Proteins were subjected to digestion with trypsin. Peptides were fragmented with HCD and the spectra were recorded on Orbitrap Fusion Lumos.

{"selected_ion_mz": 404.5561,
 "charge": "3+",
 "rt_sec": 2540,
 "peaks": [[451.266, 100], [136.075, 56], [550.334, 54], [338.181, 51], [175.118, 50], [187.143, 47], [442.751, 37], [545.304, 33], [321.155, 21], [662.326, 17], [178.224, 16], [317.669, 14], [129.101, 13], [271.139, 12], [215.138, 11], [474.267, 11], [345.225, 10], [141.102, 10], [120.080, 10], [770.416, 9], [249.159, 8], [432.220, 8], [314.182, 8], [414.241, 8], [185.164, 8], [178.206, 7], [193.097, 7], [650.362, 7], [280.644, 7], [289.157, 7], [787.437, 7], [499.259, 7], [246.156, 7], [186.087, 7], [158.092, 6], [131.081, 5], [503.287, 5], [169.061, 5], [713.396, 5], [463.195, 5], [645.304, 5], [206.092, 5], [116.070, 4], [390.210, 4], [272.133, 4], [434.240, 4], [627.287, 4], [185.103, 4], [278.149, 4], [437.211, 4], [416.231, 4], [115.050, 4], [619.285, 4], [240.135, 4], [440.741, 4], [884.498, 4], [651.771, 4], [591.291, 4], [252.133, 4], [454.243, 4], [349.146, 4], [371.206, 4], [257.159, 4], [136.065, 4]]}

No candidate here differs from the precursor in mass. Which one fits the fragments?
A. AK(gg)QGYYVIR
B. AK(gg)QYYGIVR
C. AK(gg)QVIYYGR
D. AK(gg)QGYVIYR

Option: D; peptide: AK(gg)QGYVIYR. Ion matches (b and y): 7 for A, 3 for B, 3 for C and 9 for D.

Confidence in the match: 99%
Ion assignments: 136.075 imm Y, 158.092 y(1)-NH3, 175.118 y(1), 186.087 internal-QG, 314.182 b(2), 321.155 y(2)-NH3, 338.181 y(2), 414.241 a(3), 434.240 y(3)-NH3, 451.266 y(3), 499.259 b(4), 550.334 y(4), 591.291 internal-K(gg)QGY, 645.304 b(5)-NH3, 662.326 b(5), 713.396 y(5), 770.416 y(6)